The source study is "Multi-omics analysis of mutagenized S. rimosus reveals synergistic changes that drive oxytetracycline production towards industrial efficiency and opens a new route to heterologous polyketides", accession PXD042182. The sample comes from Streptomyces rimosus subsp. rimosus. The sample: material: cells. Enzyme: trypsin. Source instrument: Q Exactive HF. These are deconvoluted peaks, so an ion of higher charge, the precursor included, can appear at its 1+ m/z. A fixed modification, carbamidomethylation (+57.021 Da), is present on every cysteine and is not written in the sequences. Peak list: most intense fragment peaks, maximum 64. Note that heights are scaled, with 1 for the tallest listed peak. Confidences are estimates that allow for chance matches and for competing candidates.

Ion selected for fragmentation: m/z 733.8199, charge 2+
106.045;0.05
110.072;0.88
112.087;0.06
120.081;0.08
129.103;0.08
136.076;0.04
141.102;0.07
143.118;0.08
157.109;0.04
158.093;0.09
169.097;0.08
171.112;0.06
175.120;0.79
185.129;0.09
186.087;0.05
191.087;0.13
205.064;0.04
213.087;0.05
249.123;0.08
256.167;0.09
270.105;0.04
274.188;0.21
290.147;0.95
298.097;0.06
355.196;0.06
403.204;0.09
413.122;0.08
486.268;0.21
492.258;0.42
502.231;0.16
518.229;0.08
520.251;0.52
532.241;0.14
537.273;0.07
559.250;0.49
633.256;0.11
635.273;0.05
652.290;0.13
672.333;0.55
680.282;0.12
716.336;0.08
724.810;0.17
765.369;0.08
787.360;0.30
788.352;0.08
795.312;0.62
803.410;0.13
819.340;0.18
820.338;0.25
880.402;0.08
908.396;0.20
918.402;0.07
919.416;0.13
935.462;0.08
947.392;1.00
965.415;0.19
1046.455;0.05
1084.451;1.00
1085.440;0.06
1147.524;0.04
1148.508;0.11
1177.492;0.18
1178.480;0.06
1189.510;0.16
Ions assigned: imm(H) at 110.072, imm(R-NH3) at 112.087, internal GL-CO at 143.118, y(1)-H2O at 157.109, y(1)-NH3 at 158.093, internal GL at 171.112, y(1) at 175.120, b(2) at 213.087, internal HC-CO at 270.105, y(2) at 290.147, internal HC at 298.097, internal HCD at 413.122, a(5) at 492.258, y(4) at 502.231, b(5) at 520.251, y(5) at 559.250, a(6) at 652.290, y(6) at 672.333, b(6) at 680.282, p-H2O++ at 724.810, y(7) at 787.360, b(7) at 795.312, a(8) at 880.402, b(8) at 908.396, y(8) at 947.392, b(9) at 965.415, y(9) at 1084.451, b(11) at 1177.492
Proposed peptides:
#1 (-17.03)-QTGLHCDLGPDDR | almost certain
Calculated mass: 1465.6256 Da
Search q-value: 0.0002
Organism: Streptomyces rimosus
Order not fixed by the main ion series: Q1-T2, G3-L4, P10-D11